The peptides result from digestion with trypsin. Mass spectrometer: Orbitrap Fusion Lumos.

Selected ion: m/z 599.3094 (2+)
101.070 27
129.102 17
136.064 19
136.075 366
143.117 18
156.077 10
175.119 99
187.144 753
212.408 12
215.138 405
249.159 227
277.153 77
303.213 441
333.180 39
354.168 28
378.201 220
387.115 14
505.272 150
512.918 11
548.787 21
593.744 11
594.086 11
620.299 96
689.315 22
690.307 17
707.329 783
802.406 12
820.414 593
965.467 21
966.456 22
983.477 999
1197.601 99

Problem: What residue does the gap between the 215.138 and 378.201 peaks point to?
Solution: Taking the difference yields 163.063, in agreement with tyrosine (Y), residue mass 163.063.

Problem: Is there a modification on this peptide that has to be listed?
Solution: No, none to report.

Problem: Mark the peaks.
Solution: 136.075 is Imm-Y; 175.119 is y1; 187.144 is a2; 215.138 is b2; 249.159 is internal LY-28; 277.153 is internal LY; 303.213 is y2; 354.168 is y6^2+; 378.201 is b3; 505.272 is y4; 548.787 is y9^2+; 620.299 is y5; 689.315 is y6-18; 690.307 is y6-17; 707.329 is y6; 802.406 is y7-18; 820.414 is y7; 965.467 is y8-18; 966.456 is y8-17; 983.477 is y8; 1197.601 is parent

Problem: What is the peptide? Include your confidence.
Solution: TLYISDSDKR
Confidence: very strong, 99%

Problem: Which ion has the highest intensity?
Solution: That peak, m/z 983.477, is y8: the last 8 residues (YISDSDKR), charge 1+.